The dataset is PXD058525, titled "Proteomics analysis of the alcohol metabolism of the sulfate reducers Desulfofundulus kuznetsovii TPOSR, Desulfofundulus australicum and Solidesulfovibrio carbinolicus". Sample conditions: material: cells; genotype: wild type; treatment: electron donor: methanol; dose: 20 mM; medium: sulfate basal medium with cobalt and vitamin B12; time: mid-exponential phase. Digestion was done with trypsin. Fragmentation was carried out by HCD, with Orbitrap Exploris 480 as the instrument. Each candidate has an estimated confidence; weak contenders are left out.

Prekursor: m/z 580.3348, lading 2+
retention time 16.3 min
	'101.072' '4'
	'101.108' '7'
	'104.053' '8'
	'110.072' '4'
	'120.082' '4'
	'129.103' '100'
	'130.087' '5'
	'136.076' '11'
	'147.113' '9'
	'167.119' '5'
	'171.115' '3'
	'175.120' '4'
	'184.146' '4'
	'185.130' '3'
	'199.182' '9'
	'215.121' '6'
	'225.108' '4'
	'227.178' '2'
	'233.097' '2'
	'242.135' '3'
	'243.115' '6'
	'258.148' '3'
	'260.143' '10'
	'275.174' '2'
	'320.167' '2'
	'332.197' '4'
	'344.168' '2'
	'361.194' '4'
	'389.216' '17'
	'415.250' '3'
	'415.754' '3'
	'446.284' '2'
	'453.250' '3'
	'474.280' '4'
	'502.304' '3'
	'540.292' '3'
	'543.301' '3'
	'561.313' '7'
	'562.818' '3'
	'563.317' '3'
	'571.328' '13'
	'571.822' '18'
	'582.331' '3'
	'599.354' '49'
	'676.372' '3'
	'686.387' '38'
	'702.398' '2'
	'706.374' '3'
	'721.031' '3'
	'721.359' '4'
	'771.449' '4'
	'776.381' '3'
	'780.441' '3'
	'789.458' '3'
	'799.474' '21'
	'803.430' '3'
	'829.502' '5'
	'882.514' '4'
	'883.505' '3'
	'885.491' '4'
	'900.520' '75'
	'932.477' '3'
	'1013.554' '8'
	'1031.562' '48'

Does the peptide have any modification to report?
None.

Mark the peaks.
147.113 y1 +K; 275.174 y2 +Q; 332.197 y3 +G; 389.216 y4 +G; 502.304 y5 +I; 599.354 y6 +P; 686.387 y7 +S; 799.474 y8 +L; 900.520 y9 +T; 1031.562 y10 +M; 260.143 b2 +KM; 361.194 b3 +T; 474.280 b4 +L; 561.313 b5 +S; 771.449 b7 +PI; 885.491 b9 +GG; 1013.554 b10 +Q; 129.103 y1-H2O; 130.087 y1-NH3; 258.148 y2-NH3; 582.331 y6-NH3; 882.514 y9-H2O; 883.505 y9-NH3; 242.135 b2-H2O; 243.115 b2-NH3; 344.168 b3-NH3; 543.301 b5-H2O; 101.108 a1; 446.284 a4; 571.328 precursor-H2O(2+); 571.822 precursor-NH3(2+); 171.115 IG internal; 233.097 MT internal; 453.250 PIGGQ internal; 101.072 imm(Q); 104.053 imm(M)

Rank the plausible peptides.
KMTLSPIGGQK
Estimated probability: 99%
Alternative assignments: none

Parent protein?
30S ribosomal protein S1 (C3Y92_12240, A0A4P6HRL5, Solidesulfovibrio carbinolicus), residues 442 to 452.

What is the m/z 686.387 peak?
The peak at m/z 686.387 is y7: the last 7 residues (SPIGGQK), charge 1+.

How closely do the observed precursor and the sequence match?
Calculation gives m/z 580.3288, hence an error of +10.3 ppm.

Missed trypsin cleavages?
1 found, after K1.